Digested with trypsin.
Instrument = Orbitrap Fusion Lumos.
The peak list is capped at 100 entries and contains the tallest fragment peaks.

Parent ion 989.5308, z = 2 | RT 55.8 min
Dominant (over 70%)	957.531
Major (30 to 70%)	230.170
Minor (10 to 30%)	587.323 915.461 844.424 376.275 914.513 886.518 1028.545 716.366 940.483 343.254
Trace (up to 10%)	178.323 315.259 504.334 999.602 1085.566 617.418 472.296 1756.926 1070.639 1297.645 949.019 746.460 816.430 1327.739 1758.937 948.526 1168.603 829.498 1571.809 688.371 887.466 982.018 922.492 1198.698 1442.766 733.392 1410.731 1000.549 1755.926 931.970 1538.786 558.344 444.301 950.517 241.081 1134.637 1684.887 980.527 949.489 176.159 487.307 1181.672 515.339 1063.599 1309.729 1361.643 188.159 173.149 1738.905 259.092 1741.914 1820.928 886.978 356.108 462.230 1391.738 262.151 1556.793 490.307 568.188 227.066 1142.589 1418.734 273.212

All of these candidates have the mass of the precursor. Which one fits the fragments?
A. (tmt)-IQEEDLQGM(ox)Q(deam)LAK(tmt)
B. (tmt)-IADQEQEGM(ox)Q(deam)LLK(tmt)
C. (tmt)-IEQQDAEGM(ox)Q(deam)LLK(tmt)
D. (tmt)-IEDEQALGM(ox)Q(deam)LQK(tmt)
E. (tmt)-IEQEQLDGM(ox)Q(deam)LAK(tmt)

D fits best. Compare the matched b and y ions: 6 for A, 2 for B, 3 for C, 17 for D and 5 for E.

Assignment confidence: confident, 99%
Assignments:
230.170 whole tag
315.259 a1
343.254 b1
376.275 y1
444.301 a2
472.296 b2
487.307 y2-NH3
504.334 y2
587.323 b3
617.418 y3
688.371 a4
716.366 b4
746.460 y4
816.430 a5
829.498 y5-CH4SO
844.424 b5
886.518 y6-CH4SO
887.466 a6
915.461 b6
950.517 y6
957.531 parent-CH4SO²⁺
980.527 parent-H2O²⁺
999.602 y7-CH4SO
1000.549 a7
1028.545 b7
1063.599 y7
1070.639 y8-CH4SO
1085.566 b8
1134.637 y8
1168.603 b9-CH4SO
1198.698 y9-CH4SO
1297.645 b10-CH4SO
1327.739 y10-CH4SO
1361.643 b10
1391.738 y10
1410.731 b11-CH4SO
1442.766 y11-CH4SO
1538.786 b12-CH4SO
1571.809 y12-CH4SO